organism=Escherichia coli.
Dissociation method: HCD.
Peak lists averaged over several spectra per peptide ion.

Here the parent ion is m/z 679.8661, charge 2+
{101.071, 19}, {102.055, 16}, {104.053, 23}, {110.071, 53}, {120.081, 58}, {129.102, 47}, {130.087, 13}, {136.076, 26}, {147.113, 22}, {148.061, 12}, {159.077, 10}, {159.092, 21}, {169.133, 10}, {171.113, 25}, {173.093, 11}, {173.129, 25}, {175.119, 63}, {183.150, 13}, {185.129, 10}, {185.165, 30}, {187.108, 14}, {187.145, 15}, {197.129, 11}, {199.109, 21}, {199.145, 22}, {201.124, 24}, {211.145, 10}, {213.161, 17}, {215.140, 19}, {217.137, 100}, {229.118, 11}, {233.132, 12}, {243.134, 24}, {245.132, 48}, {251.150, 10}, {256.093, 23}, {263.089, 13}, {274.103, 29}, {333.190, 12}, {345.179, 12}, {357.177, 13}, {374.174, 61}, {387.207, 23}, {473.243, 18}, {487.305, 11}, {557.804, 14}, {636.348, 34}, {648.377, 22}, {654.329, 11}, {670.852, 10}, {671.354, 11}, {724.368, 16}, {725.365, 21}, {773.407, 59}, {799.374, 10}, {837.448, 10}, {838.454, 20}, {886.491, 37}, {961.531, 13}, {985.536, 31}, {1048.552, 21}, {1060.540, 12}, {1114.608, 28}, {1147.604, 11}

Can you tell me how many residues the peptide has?
Residues: 11.

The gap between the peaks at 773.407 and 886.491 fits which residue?
A residue mass of 113.084, that of leucine or isoleucine (L/I), matches the observed gap of 113.084.

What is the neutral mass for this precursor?
1357.718 Da, i.e. (m/z − 1.00728) × 2.

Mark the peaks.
{"y1": 175.119, "y5": 636.348, "y6": 773.407, "y6++": 387.207, "y7": 886.491, "y9": 1114.608, "y9++": 557.804, "b2": 245.132, "b3": 374.174, "b4": 473.243, "a2": 217.137, "prec-NH3++": 671.354, "VL-CO internal": 185.165, "EV-CO internal": 201.124, "VL internal": 213.161, "IE-CO internal": 215.140, "EV internal": 229.118, "IE internal": 243.134, "LH internal": 251.150, "immonium E": 102.055, "immonium M": 104.053, "immonium H": 110.071, "immonium F": 120.081}

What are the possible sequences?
{"MIEVLHSNFIR": "very high"}

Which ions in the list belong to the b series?
b2, b3 and b4.